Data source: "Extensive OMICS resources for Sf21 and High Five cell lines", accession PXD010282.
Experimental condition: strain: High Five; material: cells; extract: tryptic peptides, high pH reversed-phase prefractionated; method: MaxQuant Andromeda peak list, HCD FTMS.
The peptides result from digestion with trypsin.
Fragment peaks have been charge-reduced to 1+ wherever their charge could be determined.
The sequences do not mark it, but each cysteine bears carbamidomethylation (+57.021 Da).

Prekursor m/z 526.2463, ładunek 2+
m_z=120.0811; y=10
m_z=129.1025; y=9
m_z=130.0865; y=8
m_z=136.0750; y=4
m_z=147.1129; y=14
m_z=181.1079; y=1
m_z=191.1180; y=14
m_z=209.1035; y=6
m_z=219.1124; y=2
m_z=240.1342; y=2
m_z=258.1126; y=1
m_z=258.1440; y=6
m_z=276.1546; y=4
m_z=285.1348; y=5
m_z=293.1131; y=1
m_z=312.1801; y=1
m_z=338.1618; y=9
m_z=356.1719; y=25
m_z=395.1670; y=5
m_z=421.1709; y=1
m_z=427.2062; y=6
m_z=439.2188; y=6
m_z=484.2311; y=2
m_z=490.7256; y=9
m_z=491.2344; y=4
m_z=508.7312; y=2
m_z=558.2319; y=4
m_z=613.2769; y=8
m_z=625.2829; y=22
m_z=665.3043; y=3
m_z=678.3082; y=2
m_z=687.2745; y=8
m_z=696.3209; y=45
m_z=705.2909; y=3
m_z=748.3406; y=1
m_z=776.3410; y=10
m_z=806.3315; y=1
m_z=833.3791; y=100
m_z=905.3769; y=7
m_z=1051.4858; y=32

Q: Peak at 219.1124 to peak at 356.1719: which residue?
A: The difference is 137.0595, which corresponds to histidine (H), residue mass 137.0589.

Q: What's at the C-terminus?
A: Lysine, i.e. K.

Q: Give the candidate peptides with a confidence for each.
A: AFHAGEYEK, 99%

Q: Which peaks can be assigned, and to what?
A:
m/z 147.1129: y1+ +K
m/z 276.1546: y2+ +E
m/z 439.2188: y3+ +Y
m/z 625.2829: y5+ +GE
m/z 696.3209: y6+ +A
m/z 833.3791: y7+ +H
m/z 490.7256: y8++ +F
m/z 219.1124: b2+ +AF
m/z 356.1719: b3+ +H
m/z 427.2062: b4+ +A
m/z 484.2311: b5+ +G
m/z 613.2769: b6+ +E
m/z 776.3410: b7+ +Y
m/z 905.3769: b8+ +E
m/z 129.1025: y1-H2O+
m/z 130.0865: y1-NH3+
m/z 258.1440: y2-H2O+
m/z 678.3082: y6-H2O+
m/z 338.1618: b3-H2O+
m/z 191.1180: a2+
m/z 748.3406: a7+
m/z 1051.4858: precursor+
m/z 181.1079: internal HA-CO
m/z 209.1035: internal HA
m/z 285.1348: internal FH
m/z 293.1131: internal EY
m/z 395.1670: internal HAGE
m/z 421.1709: internal AGEY
m/z 120.0811: imm(F)
m/z 136.0750: imm(Y)

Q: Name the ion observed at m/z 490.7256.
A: The identity of the m/z 490.7256 peak is y8++: the last 8 residues (FHAGEYEK), charge 2+.